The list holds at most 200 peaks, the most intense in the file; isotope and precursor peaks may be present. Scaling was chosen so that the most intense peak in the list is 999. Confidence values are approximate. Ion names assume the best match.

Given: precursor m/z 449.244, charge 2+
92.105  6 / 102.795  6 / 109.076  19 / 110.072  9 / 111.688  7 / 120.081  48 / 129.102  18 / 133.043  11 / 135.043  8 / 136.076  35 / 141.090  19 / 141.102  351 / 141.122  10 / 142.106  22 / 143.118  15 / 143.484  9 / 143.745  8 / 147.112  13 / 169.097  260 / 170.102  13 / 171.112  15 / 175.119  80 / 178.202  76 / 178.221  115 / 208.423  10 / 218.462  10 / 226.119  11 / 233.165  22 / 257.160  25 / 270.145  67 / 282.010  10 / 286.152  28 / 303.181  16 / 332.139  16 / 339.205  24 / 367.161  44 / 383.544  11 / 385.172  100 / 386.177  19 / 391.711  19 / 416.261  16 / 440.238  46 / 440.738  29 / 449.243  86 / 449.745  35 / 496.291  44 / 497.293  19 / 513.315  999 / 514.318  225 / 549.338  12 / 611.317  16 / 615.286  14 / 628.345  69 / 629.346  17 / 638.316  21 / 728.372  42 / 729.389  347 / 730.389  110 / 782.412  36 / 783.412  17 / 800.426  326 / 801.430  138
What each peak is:
| m/z | ion |
|---|---|
| 175.119 | y1 +R |
| 303.181 | y2 +Q |
| 416.261 | y3 +L |
| 513.315 | y4 +P |
| 257.160 | y4++ |
| 628.345 | y5 +D |
| 729.389 | y6 +T |
| 800.426 | y7 +A |
| 169.097 | b2 +PA |
| 270.145 | b3 +T |
| 385.172 | b4 +D |
| 286.152 | y2-NH3 |
| 496.291 | y4-NH3 |
| 611.317 | y5-NH3 |
| 782.412 | y7-H2O |
| 391.711 | y7-H2O++ |
| 367.161 | b4-H2O |
| 141.102 | a2 |
| 440.238 | prec-H2O++ |
| 449.243 | prec++ |
| 339.205 | internal PLQ |
| 142.106 | a2 isotope |
| 170.102 | b2 isotope |
| 386.177 | b4 isotope |
| 440.738 | prec-H2O++ isotope |
| 449.745 | prec++ isotope |
| 497.293 | y4-NH3 isotope |
| 514.318 | y4 isotope |
| 629.346 | y5 isotope |
| 730.389 | y6 isotope |
| 783.412 | y7-H2O isotope |
| 801.430 | y7 isotope |
Best candidate: PATDPLQR (0.99)
Calculated monoisotopic mass: 896.4716 Da
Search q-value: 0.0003
Species: Macaca mulatta

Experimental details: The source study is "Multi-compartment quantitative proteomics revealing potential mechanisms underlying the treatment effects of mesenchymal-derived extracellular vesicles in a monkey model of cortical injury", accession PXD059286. The sample is from Macaca mulatta. Conditions of this sample: material: depleted plasma; health: cortical injury of primary motor cortex; time: 14 days after injury (before second infusion). Cleavage enzyme: trypsin. Fragmentation by HCD; spectra measured on Orbitrap Fusion Lumos.